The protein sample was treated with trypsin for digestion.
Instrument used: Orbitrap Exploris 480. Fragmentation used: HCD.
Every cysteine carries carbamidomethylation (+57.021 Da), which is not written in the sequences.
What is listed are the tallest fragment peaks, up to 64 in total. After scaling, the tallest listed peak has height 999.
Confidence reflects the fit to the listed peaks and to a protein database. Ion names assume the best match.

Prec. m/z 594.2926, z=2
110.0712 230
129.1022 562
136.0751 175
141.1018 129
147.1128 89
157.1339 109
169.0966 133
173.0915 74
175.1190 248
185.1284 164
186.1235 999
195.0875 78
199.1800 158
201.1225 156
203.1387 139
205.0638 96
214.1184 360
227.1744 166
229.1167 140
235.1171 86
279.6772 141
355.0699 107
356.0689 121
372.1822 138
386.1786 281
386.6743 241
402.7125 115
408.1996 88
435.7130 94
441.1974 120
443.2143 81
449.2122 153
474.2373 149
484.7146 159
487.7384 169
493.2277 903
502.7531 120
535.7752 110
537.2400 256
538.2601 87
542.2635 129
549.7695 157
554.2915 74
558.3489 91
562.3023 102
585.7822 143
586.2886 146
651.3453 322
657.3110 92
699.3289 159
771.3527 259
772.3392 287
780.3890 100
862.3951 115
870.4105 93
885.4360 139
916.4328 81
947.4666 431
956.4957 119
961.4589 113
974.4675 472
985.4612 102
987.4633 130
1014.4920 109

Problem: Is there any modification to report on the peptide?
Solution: Modifications to report: none.

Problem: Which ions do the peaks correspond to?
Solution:
| m/z | ion |
|---|---|
| 110.07 | Imm-H |
| 185.13 | y2-18 |
| 186.12 | a2 |
| 195.09 | int(GH) |
| 201.12 | int(DL-28) |
| 203.14 | y2 |
| 214.12 | b2 |
| 229.12 | int(DL) |
| 235.12 | int(PH) |
| 386.18 | b7^2 |
| 408.20 | b4 |
| 435.71 | b8^2 |
| 449.21 | int(PHVD) |
| 484.71 | b9-17^2 |
| 487.74 | y9^2 |
| 493.23 | b9^2 |
| 537.24 | b5 |
| 549.77 | b10^2 |
| 554.29 | y5 |
| 585.78 | parent-17^2 |
| 586.29 | parent-17^2 isotope |
| 651.35 | y6 |
| 771.35 | b7 |
| 780.39 | y7 |
| 974.47 | y9 |

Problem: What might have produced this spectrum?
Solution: NVGHEPHVDLA
Posterior probability: 99%

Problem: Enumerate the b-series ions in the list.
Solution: b2, b4, b5, b7, b8, b9 and b10.